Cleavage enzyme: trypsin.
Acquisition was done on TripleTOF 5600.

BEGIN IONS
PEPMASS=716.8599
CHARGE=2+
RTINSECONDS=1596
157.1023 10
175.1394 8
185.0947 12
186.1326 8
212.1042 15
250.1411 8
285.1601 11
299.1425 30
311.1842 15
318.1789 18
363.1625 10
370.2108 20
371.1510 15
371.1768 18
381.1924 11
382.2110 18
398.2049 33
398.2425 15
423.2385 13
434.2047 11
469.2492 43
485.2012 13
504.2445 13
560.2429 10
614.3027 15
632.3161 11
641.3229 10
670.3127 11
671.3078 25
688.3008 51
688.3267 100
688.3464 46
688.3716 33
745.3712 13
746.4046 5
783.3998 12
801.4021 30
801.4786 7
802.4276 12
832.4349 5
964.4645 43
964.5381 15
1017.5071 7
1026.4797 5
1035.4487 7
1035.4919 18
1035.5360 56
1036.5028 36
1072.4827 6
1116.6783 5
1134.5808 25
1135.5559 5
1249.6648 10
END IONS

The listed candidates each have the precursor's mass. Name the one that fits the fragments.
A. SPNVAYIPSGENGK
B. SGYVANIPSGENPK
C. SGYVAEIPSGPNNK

Answer: A
The b and y ions that match come to 13 for A, 1 for B and 0 for C.

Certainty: 99%
Ion assignments: 688.3267 (y7), 469.2492 (b5), 964.4645 (y9), 398.2049 (b4), 801.4021 (y8), 299.1425 (b3), 671.3078 (y7-NH3), 1134.5808 (y11), 370.2108 (a4), 382.2110 (internal PNVA), 1035.4919 (y10), 318.1789 (y3), 212.1042 (internal PN), 614.3027 (b6-H2O), 485.2012 (internal PSGEN), 504.2445 (y5), 745.3712 (b7), 185.0947 (b2), 783.3998 (y8-H2O), 670.3127 (y7-H2O), 285.1601 (internal NVA), 632.3161 (b6), 157.1023 (a2), 1017.5071 (y10-H2O)